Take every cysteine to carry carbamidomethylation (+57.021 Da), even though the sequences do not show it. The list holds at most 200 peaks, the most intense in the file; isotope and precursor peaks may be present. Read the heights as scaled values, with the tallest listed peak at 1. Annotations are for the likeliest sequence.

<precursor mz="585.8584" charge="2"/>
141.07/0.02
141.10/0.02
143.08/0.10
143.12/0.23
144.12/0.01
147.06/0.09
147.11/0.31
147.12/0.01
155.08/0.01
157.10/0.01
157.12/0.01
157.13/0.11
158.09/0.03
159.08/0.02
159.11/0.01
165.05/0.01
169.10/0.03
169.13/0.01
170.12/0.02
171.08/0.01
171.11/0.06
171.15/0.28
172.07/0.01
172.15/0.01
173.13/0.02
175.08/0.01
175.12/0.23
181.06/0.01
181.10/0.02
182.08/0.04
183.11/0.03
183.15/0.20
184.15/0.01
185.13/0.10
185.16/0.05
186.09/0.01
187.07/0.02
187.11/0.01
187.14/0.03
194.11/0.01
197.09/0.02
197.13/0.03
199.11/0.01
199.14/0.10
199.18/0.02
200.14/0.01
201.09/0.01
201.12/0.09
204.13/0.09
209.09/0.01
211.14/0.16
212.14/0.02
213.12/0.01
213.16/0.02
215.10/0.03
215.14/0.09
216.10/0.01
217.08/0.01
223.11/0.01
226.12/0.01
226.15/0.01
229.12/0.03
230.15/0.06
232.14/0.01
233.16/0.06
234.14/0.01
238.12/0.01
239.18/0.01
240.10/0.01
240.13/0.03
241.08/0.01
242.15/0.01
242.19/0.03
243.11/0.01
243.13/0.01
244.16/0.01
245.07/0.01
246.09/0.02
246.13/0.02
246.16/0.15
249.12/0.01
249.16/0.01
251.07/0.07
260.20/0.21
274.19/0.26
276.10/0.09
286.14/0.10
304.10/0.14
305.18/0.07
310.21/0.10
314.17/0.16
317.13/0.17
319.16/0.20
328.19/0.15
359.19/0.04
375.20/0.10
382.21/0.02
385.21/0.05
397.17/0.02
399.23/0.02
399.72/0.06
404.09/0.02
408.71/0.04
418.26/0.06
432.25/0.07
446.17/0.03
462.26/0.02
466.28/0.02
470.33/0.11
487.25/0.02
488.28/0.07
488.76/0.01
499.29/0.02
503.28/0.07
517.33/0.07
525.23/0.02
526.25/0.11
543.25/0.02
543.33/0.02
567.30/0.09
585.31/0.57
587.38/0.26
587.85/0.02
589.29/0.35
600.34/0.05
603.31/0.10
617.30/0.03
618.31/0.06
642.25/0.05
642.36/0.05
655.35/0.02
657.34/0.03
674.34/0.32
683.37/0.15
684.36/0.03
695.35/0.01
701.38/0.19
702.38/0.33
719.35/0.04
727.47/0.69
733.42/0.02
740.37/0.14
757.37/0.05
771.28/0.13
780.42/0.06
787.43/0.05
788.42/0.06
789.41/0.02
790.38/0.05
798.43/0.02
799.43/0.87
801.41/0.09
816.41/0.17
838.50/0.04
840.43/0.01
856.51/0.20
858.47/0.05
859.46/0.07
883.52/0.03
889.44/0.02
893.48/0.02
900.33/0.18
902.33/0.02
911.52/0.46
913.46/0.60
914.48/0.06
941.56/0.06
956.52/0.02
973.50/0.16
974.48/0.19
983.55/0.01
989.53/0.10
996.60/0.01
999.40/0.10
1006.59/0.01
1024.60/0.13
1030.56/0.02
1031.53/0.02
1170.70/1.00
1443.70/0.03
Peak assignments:
* 147.11 = y1
* 212.14 = b2-H2O
* 213.12 = b2-NH3
* 230.15 = b2
* 242.19 = y2-H2O
* 260.20 = y2
* 359.19 = b3
* 399.72 = b7^2+
* 470.33 = y4
* 487.25 = b4
* 600.34 = b5
* 683.37 = b6-H2O
* 684.36 = b6-NH3
* 701.38 = b6
* 780.42 = b7-H2O
* 798.43 = b7
* 883.52 = a8
* 911.52 = b8
* 941.56 = y8
* 996.60 = a9
* 1006.59 = b9-H2O
* 1024.60 = b9
* 1170.70 = prec
Putative peptide: SK[Methyl]EQLTPLIK
Reliability: long shot
Other candidates: none in contention
Observed mass: 1169.702 Da

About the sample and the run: Sample source (organism): Homo sapiens. Experimental condition: material: laser-microdissected glomeruli (FFPE kidney biopsy); clinical group: dense deposit disease. The protease used was trypsin.